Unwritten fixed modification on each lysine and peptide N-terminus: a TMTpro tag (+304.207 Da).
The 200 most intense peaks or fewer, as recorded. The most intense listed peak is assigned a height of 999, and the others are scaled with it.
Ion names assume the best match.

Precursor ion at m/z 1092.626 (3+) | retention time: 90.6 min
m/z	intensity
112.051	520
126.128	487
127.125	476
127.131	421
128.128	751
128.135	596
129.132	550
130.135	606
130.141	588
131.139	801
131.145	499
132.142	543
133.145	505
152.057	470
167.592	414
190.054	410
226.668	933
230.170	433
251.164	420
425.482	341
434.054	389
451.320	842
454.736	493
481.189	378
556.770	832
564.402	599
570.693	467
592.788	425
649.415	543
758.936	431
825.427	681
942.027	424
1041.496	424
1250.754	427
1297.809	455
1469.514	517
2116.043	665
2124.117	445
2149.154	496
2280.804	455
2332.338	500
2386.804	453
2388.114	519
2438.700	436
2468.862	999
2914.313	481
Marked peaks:
451.32	y1+
131.14	tag reporter
128.13	tag reporter
825.43	b6+
130.14	tag reporter
564.40	y2+
128.14	tag reporter
130.14	tag reporter
129.13	tag reporter
649.42	y9++
132.14	tag reporter
133.15	tag reporter
131.15	tag reporter
126.13	tag reporter
127.13	tag reporter
1297.81	y9+
1041.50	b8+
127.13	tag reporter
Putative peptide: GFGGAMTDAAALNILALSPPAQNLLLK
How sure: low, 60%
Other contenders: none
Neutral mass: 3274.856 Da

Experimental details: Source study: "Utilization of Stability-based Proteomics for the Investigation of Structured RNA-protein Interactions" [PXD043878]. Organism of origin: Homo sapiens. Recorded for this sample: strain: LNCaP; material: nuclear lysate. The peptides result from digestion with trypsin. Instrument used: Orbitrap Exploris 480. Fragmentation used: HCD.